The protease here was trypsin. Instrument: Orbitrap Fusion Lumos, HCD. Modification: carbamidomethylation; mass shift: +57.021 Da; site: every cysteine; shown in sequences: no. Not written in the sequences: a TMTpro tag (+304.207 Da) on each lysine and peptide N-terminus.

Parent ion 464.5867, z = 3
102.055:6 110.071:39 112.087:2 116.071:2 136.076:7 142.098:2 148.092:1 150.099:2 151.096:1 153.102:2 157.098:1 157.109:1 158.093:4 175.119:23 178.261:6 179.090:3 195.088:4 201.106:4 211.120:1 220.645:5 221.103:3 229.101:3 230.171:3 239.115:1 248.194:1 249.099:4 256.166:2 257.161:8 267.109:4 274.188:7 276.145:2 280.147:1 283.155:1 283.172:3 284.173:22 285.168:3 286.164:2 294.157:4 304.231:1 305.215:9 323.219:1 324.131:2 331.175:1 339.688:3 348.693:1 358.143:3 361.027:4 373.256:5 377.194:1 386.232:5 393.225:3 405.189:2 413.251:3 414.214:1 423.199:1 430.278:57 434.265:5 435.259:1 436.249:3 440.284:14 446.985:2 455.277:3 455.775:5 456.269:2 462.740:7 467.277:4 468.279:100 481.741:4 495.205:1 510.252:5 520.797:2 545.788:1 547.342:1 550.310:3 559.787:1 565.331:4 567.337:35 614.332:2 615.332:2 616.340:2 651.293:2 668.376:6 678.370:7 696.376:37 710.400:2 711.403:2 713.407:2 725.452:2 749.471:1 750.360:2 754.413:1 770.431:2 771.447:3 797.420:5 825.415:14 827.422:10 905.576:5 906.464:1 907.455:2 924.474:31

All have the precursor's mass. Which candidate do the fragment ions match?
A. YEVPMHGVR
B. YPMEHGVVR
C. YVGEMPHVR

Answer: B

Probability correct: 0.99
Peak annotations: 175.119 (y1+), 274.188 (y2+), 373.256 (y3+), 430.278 (y4+), 567.337 (y5+), 284.173 (y5++), 348.693 (y6++), 827.422 (y7+), 414.214 (y7++), 924.474 (y8+), 462.740 (y8++), 468.279 (b1+), 565.331 (b2+), 696.376 (b3+), 825.415 (b4+), 481.741 (b5++), 510.252 (b6++), 559.787 (b7++), 157.109 (y1-H2O+), 158.093 (y1-NH3+), 257.161 (y2-NH3+), 413.251 (y4-NH3+), 550.310 (y5-NH3+), 339.688 (y6-H2O++), 906.464 (y8-H2O+), 907.455 (y8-NH3+), 440.284 (a1+), 668.376 (a3+), 797.420 (a4+), 157.098 (internal GV), 195.088 (internal HG), 201.106 (internal PM-CO), 229.101 (internal PM), 239.115 (internal EH-CO), 249.099 (internal EH-H2O), 256.166 (internal GVV), 267.109 (internal EH), 294.157 (internal HGV), 324.131 (internal EHG), 358.143 (internal PME), 393.225 (internal HGVV), 423.199 (internal EHGV), 495.205 (internal PMEH), 651.293 (internal PMEHGV), 102.055 (immonium E), 110.071 (immonium H), 112.087 (immonium R-NH3), 136.076 (immonium Y), 305.215 (tag ion)